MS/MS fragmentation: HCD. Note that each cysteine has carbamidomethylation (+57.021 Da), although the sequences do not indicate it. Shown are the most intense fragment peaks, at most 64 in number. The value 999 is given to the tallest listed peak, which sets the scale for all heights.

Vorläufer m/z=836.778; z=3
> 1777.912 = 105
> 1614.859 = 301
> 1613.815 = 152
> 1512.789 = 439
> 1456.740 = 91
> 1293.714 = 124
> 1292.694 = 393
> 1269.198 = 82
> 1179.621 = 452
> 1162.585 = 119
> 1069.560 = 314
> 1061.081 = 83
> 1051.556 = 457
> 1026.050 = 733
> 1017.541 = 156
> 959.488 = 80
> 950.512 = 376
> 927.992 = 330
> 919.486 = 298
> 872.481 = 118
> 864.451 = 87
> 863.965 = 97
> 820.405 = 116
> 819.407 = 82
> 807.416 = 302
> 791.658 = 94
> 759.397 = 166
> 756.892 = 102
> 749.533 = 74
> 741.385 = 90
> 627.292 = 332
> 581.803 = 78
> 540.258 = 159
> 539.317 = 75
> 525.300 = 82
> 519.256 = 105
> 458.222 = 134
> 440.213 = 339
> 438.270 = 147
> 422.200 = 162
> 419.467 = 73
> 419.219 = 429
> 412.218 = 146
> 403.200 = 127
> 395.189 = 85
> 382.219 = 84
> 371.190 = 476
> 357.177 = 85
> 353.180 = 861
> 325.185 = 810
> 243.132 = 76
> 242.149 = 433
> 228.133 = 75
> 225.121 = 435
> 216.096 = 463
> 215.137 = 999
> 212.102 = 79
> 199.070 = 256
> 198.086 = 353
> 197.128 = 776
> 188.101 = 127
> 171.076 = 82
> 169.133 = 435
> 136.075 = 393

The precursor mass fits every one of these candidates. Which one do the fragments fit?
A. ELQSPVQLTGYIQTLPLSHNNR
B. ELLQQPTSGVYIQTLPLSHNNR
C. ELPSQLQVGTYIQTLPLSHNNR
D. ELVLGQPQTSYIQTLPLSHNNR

It's A: ELQSPVQLTGYIQTLPLSHNNR.

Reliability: 99%
Peak annotations:
- Imm-Y, 136.075
- PV-CO internal, 169.133
- QS-CO internal, 188.101
- PV internal, 197.128
- QS-H2O internal, 198.086
- a2, 215.137
- QS internal, 216.096
- b2-H2O, 225.121
- VQ internal, 228.133
- LQ internal, 242.149
- b2, 243.132
- PVQ internal, 325.185
- b3-H2O, 353.180
- b3, 371.190
- y3, 403.200
- QSPV internal, 412.218
- y7^2+, 419.219
- PVQL internal, 438.270
- b4-H2O, 440.213
- b4, 458.222
- PVQLT internal, 539.317
- y4, 540.258
- y10-NH3^2+, 581.803
- y5, 627.292
- y13^2+, 756.892
- y14^2+, 807.416
- y7-H2O, 819.407
- y7-NH3, 820.405
- y15^2+, 863.965
- y16-NH3^2+, 919.486
- y16^2+, 927.992
- y8, 950.512
- y18-NH3^2+, 1017.541
- y18^2+, 1026.050
- y9, 1051.556
- y19^2+, 1069.560
- y10-NH3, 1162.585
- y10, 1179.621
- y11, 1292.694
- y13, 1512.789
- y14, 1613.815